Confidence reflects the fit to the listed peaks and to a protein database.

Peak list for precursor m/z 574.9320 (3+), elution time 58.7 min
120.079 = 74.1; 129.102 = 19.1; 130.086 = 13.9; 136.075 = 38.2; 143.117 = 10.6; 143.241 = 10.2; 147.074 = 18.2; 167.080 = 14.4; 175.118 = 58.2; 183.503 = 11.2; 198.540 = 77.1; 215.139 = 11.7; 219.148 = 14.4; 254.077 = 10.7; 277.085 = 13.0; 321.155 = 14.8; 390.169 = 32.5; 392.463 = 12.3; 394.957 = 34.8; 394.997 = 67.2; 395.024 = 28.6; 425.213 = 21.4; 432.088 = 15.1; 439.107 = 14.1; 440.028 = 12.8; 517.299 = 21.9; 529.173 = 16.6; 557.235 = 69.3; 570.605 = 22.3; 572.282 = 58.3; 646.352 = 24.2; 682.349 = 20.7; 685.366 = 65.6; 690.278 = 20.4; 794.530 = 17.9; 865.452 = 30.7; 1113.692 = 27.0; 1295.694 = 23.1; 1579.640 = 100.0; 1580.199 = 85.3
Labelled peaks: 175.118 is y1 +R, 425.213 is y3 +SY, 572.282 is y4 +F, 685.366 is y5 +I, 277.085 is b2 +M[Oxidation]E, 390.169 is b3 +L, 321.155 is y2-NH3, 120.079 is immonium F, 136.075 is immonium Y
Best candidate: M[Oxidation]ELSETTTEIFSYR, strong
Share of listed intensity explained: 30% | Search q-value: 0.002 | Residues the ladder does not order: M1-E2, S4-E9, S12-Y13

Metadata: The sample derives from Schistosoma mansoni. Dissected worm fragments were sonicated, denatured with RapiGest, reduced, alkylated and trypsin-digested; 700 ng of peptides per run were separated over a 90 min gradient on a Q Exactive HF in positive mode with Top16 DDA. Sample conditions: material: esophageal fragment of adult worm; time: adult, 45 days after mouse infection. Protein cleavage by trypsin. Instrument = Q Exactive HF.